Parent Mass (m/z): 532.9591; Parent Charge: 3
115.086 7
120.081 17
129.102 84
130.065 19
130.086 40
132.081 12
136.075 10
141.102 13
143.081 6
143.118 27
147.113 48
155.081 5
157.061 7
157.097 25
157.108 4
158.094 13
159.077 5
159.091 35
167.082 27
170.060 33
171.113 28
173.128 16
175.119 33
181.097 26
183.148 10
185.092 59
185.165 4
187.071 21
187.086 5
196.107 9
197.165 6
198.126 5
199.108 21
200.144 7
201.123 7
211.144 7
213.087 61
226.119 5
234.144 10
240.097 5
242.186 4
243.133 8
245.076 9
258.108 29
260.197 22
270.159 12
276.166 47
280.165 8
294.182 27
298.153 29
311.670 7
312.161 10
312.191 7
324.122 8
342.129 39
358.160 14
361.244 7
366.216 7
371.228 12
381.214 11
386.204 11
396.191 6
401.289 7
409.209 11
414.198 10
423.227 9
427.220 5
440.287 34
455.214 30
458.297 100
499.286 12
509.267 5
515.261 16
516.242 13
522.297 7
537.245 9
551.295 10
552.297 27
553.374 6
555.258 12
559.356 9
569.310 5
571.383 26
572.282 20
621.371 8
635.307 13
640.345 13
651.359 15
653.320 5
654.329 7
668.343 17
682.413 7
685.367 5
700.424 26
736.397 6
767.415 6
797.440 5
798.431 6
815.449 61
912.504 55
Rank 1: WKGEALPDELPTIK
Confidence: 99%
Formula: C74H117N17O22
Calculated mass: 1595.8559 Da
Error: -0.3 ppm
Explained intensity: 47%
Source protein: FAD dependent oxidoreductase family protein (BG04_1960, A0A0B6AMM5)
Protein's organism: Priestia megaterium
Neutral mass: 1595.855 Da
Peak annotations: 147.11 [y1]; 260.20 [y2]; 361.24 [y3]; 458.30 [y4]; 571.38 [y5]; 700.42 [y6]; 815.45 [y7]; 912.50 [y8]; 158.09 [b2 2+]; 572.28 [b5]; 685.37 [b6]; 129.10 [y1-H2O]; 130.09 [y1-NH3]; 242.19 [y2-H2O]; 440.29 [y4-H2O]; 553.37 [y5-H2O]; 682.41 [y6-H2O]; 797.44 [y7-H2O]; 798.43 [y7-NH3]; 298.15 [b2-NH3]; 555.26 [b5-NH3]; 668.34 [b6-NH3]; 240.10 [GEA-H2O internal]; 258.11 [GEA internal]; 294.18 [LPT-H2O internal]; 312.19 [LPT internal]; 342.13 [PDE internal]; 358.16 [DEL internal]; 386.20 [KGEA internal]; 455.21 [LPDE internal]; 159.09 [Imm-W]

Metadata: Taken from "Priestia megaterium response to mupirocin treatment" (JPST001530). The biological material was derived from Priestia megaterium NBRC 15308 = ATCC 14581. The sample: strain: NBRC 15308 (ATCC 14581). Protease: trypsin. Instrument | Q Exactive.